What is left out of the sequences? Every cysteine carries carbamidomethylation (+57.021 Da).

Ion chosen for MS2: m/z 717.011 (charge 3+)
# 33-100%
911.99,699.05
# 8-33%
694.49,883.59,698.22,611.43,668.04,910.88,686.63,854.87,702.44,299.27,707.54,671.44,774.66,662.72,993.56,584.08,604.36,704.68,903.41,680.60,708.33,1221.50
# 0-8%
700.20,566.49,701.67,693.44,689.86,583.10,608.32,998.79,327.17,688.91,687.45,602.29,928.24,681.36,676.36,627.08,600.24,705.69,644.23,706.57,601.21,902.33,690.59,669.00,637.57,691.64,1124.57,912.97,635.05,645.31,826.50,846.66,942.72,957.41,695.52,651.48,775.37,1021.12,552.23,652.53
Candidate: YYNCDVLPFMEIGSVAHK[+6.0201]
Reliability: 0.99
Modified residues: a heavy SILAC label on K18
Formula: C91[13C]6H143N23O28S2
Calculated monoisotopic mass: 2148.0116 Da
Bond coverage: 7 of 17
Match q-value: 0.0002
Organism: Mus musculus
Observed mass: 2148.011 Da
Residues whose order the peaks leave open: C4-V6, F9-I12, G13-K18
Peak labels: {"a2": 299.27, "b2": 327.17, "b4-H2O": 583.10, "b4-NH3": 584.08, "y6": 604.36, "y11++": 611.43, "y17+++": 662.72, "y12++": 668.04, "b5-H2O": 698.22, "b5-NH3": 699.05, "b5-NH3 13C": 700.20, "y15++": 854.87, "y16-NH3++ or y16-H2O++": 903.41, "y16++": 911.99, "b7": 928.24, "y17++": 993.56, "y10": 1124.57, "y11": 1221.50}

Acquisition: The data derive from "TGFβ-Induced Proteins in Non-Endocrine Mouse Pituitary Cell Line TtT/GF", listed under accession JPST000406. Sample organism: Mus musculus. Experimental condition: strain: TtT/GF; material: cultured cells; silac mix: vehicle (light) and TGFβ (heavy); fraction: fraction 9. Digestion enzyme: trypsin. Mass spectrometer used: LTQ Orbitrap. MS2 resolution: low (0.5 m/z tolerance).